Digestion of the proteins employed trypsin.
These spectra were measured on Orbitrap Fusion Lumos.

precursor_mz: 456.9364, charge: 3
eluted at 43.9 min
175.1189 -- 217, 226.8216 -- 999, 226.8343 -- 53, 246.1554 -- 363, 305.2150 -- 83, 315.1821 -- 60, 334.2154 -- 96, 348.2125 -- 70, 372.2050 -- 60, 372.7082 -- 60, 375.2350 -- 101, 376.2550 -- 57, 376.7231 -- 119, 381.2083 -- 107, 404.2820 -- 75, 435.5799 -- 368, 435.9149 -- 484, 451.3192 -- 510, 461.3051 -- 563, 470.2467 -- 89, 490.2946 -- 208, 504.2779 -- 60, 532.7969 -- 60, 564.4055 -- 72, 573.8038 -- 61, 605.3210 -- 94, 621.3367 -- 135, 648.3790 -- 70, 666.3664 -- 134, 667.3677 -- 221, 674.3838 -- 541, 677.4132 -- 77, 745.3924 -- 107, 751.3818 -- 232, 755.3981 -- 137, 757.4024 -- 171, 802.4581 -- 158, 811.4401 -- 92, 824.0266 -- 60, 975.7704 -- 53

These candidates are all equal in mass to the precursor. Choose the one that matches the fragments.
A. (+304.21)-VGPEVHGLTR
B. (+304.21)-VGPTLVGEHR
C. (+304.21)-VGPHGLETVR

Candidate C. The number of matched b and y ions is 4 for A, 4 for B and 9 for C.

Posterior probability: 99%
Ion assignments: 175.1189 y1; 305.2150 whole tag; 348.2125 b4²⁺; 375.2350 y3; 376.7231 b5²⁺; 404.2820 b1; 461.3051 b2; 504.2779 y4; 674.3838 y6; 811.4401 y7